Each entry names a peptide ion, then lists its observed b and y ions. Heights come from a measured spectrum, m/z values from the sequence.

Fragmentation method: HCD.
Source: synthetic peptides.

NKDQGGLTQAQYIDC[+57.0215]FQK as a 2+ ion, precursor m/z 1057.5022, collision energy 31
[147.113, 3333] <y1+>
[243.145, 1904] <b2+>
[275.171, 7144] <y2+>
[358.172, 3333] <b3+>
[422.240, 4761] <y3+>
[582.270, 9048] <y4+>
[697.297, 10000] <y5+>
[713.358, 2380] <b7+>
[810.381, 4285] <y6+>
[814.405, 1904] <b8+>
[942.464, 2856] <b9+>
[973.445, 4761] <y7+>
[1000.481, 1904] <y17++>
[1013.501, 2856] <b10+>
[1101.503, 2856] <y8+>
[1172.541, 4761] <y9+>
[1304.623, 1904] <b12+>
[1401.647, 4285] <y11+>
[1417.707, 2380] <b13+>
[1514.731, 1904] <y12+>
[1871.859, 2380] <y16+>

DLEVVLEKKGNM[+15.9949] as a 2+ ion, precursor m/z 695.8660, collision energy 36
[166.053, 2000] <y1+>
[229.118, 8501] <b2+>
[280.096, 200] <y2+>
[337.118, 200] <y3+>
[358.161, 10000] <b3+>
[418.221, 500] <y7++>
[457.229, 3701] <b4+>
[465.213, 2200] <y4+>
[467.755, 900] <y8++>
[517.289, 800] <y9++>
[556.298, 900] <b5+>
[581.810, 700] <y10++>
[593.308, 1899] <y5+>
[613.343, 300] <b11++>
[638.352, 300] <y11++>
[722.350, 2100] <y6+>
[798.424, 200] <b7+>
[835.434, 3301] <y7+>
[934.503, 2300] <y8+>
[1033.571, 800] <y9+>
[1162.614, 300] <y10+>

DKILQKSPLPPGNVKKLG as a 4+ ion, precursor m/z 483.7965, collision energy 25
[244.129, 500] <b2+>
[373.901, 2500] <y11+++>
[374.229, 1000] <b10+++>
[402.912, 1500] <y12+++>
[407.245, 3000] <b7++>
[455.279, 10000] <y9++>
[511.821, 500] <y10++>
[512.313, 2000] <b9++>
[525.991, 1000] <y15+++>
[560.348, 5498] <y11++>
[560.840, 3501] <b10++>
[563.686, 2000] <y16+++>
[598.356, 500] <b5+>
[603.864, 1500] <y12++>
[726.451, 1500] <b6+>
[909.552, 1000] <y9+>

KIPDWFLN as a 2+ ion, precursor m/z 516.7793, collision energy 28
[133.061, 10000] <y1+>
[242.186, 2200] <b2+>
[246.145, 3000] <y2+>
[393.213, 500] <y3+>
[394.211, 600] <b6++>
[450.753, 200] <b7++>
[454.266, 300] <b4+>
[579.293, 200] <y4+>
[640.345, 1899] <b5+>
[787.414, 6099] <b6+>
[791.372, 3501] <y6+>
[900.498, 4700] <b7+>

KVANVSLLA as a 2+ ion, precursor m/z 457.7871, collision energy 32
[203.139, 3799] <y2+>
[299.208, 200] <b3+>
[300.179, 700] <b6++>
[413.251, 500] <b4+>
[512.319, 1801] <b5+>
[599.351, 3501] <b6+>
[712.435, 10000] <b7+>
[825.519, 800] <b8+>

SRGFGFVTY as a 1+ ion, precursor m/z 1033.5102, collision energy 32
[182.081, 724] <y1+>
[244.140, 3767] <b2+>
[283.129, 2610] <y2+>
[301.162, 1449] <b3+>
[448.230, 2319] <b4+>
[505.252, 3188] <b5+>
[652.320, 4348] <b6+>
[751.389, 4639] <b7+>
[790.377, 724] <y7+>
[852.436, 10000] <b8+>

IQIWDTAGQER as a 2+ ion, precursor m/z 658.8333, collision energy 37
[175.119, 2100] <y1+>
[242.150, 10000] <b2+>
[304.162, 300] <y2+>
[355.234, 700] <b3+>
[432.220, 200] <y3+>
[489.242, 1200] <y4+>
[560.279, 1300] <y5+>
[661.326, 6001] <y6+>
[776.353, 3799] <y7+>
[962.433, 6499] <y8+>
[1075.517, 5400] <y9+>
[1203.575, 200] <y10+>

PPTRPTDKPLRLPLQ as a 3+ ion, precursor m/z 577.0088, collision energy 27
[147.076, 2900] <y1+>
[260.160, 100] <y2+>
[357.213, 400] <y3+>
[383.198, 2200] <b7++>
[418.771, 2200] <y7++>
[447.246, 3799] <b8++>
[482.819, 600] <y8++>
[495.772, 300] <b9++>
[552.314, 200] <b10++>
[626.398, 200] <y5+>
[630.365, 400] <b11++>
[639.382, 100] <y11++>
[686.907, 500] <b12++>
[735.433, 200] <b13++>
[739.482, 400] <y6+>
[765.389, 800] <b7+>
[767.957, 800] <y13++>
[791.975, 4299] <b14++>
[816.483, 10000] <y14++>
[836.535, 2400] <y7+>
[893.484, 900] <b8+>
[964.630, 900] <y8+>

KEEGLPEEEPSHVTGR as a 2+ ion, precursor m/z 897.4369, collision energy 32
[175.119, 200] <y1+>
[232.140, 200] <y2+>
[258.145, 600] <b2+>
[333.188, 700] <y3+>
[387.187, 400] <b3+>
[432.257, 400] <y4+>
[444.209, 100] <b4+>
[557.293, 2900] <b5+>
[569.315, 200] <y5+>
[619.294, 1100] <y11++>
[753.400, 2300] <y7+>
[768.868, 400] <y14++>
[783.388, 200] <b7+>
[833.389, 200] <y15++>
[882.443, 1000] <y8+>
[912.431, 100] <b8+>
[1011.485, 900] <y9+>
[1041.474, 400] <b9+>
[1140.528, 500] <y10+>
[1237.581, 10000] <y11+>
[1350.665, 300] <y12+>
[1407.686, 900] <y13+>
[1461.686, 200] <b13+>
[1536.729, 500] <y14+>
[1665.771, 300] <y15+>

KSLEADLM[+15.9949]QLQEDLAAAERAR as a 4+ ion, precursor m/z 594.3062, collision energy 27
[175.119, 700] <y1+>
[329.218, 200] <b3+>
[337.191, 300] <y6++>
[372.709, 300] <y7++>
[379.208, 200] <b7++>
[410.546, 200] <y11+++>
[429.251, 800] <y8++>
[448.241, 300] <y12+++>
[452.726, 1700] <b8++>
[458.261, 400] <b4+>
[486.765, 500] <y9++>
[490.927, 200] <y13+++>
[516.755, 1300] <b9++>
[529.298, 500] <b5+>
[539.939, 800] <y14+++>
[551.286, 3601] <y10++>
[573.297, 800] <b10++>
[577.633, 400] <y15+++>
[615.315, 10000] <y11++>
[644.325, 1600] <b6+>
[671.857, 4099] <y12++>
[735.887, 3701] <y13++>
[757.409, 2800] <b7+>
[809.404, 400] <y14++>
[904.444, 1000] <b8+>
[1032.503, 1100] <b9+>

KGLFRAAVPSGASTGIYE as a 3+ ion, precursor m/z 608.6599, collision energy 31
[148.060, 4099] <y1+>
[311.124, 10000] <y2+>
[422.264, 200] <b8++>
[514.306, 100] <b10++>
[542.817, 600] <b11++>
[578.335, 1500] <b12++>
[621.851, 1100] <b13++>
[672.375, 800] <b14++>
[700.886, 8599] <b15++>
[744.452, 800] <b7+>
[757.428, 4500] <b16++>
[838.960, 600] <b17++>
[843.520, 1700] <b8+>
[1155.663, 200] <b12+>
[1400.765, 500] <b15+>

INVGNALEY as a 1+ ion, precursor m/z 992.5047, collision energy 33
[182.081, 411] <y1+>
[228.134, 10000] <b2+>
[311.124, 685] <y2+>
[327.203, 2876] <b3+>
[384.224, 1233] <b4+>
[424.208, 548] <y3+>
[495.245, 274] <y4+>
[498.267, 2192] <b5+>
[569.304, 9727] <b6+>
[682.388, 2054] <b7+>
[765.378, 548] <y7+>
[811.431, 1096] <b8+>